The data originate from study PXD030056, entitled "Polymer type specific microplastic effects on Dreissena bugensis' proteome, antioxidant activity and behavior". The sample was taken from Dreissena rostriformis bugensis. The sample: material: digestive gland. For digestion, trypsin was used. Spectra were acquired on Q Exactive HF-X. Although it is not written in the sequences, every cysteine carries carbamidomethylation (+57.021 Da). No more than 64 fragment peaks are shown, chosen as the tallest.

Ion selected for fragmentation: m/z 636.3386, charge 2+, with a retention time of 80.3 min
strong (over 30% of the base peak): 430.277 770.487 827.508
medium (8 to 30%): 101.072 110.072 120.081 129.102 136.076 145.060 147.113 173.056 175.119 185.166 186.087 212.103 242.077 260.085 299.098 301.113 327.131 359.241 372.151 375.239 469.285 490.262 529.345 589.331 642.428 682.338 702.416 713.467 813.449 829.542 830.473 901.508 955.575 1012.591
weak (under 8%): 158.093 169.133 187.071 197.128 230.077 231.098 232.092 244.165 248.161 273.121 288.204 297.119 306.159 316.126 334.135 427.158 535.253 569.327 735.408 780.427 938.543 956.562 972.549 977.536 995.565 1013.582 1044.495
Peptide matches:
* DGSGQGGALVAAIR	very high
Theoretical neutral mass: 1270.6630 Da | Error: -0.2 ppm | Matched intensity: 52% | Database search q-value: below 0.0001 | Observed mass: 1270.663 Da
Fragment ions: 175.119 is y1+, 288.204 is y2+, 359.241 is y3+, 430.277 is y4+, 529.345 is y5+, 642.428 is y6+, 713.467 is y7+, 770.487 is y8+, 827.508 is y9+, 955.575 is y10+, 1012.591 is y11+, 173.056 is b2+, 260.085 is b3+, 158.093 is y1-NH3+, 938.543 is y10-NH3+, 995.565 is y11-NH3+, 242.077 is b3-H2O+, 299.098 is b4-H2O+, 427.158 is b5-H2O+, 145.060 is a2+, 232.092 is a3+, 186.087 is int(GQ), 273.121 is int(SGQ), 101.072 is imm Q